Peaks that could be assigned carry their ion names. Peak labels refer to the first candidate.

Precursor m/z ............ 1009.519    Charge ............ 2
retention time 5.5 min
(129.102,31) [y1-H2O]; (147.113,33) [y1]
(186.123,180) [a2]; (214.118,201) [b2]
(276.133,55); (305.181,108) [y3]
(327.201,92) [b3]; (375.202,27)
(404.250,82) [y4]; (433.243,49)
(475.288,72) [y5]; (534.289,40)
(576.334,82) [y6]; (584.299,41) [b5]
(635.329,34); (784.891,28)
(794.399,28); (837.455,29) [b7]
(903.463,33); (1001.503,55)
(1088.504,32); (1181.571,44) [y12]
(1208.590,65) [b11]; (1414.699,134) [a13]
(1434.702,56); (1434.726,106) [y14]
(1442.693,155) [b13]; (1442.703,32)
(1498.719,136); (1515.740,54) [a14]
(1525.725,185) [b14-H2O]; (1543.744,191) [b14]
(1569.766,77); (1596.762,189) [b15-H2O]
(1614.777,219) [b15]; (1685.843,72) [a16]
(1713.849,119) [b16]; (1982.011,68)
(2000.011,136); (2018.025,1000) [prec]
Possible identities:
1. NVIQEPRPC[Carbamidomethyl]GGPHTAVGTK - 99%
PTMs: carbamidomethylation on C9 | Calculated monoisotopic mass: 2017.0163 Da | Neutral mass: 2017.023 Da

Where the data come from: The study provides deep-scale proteomes of cell lines used in SARS-CoV-2 research (Calu-3, Caco-2, ACE2-transfected A549 and Vero E6) and follows proteome changes in Vero E6 cells on viral infection. It also builds spectral libraries for DIA and PRM assays of SARS-CoV-2 proteins. Proteins were subjected to digestion with trypsin. Spectrometer: Orbitrap Fusion Lumos.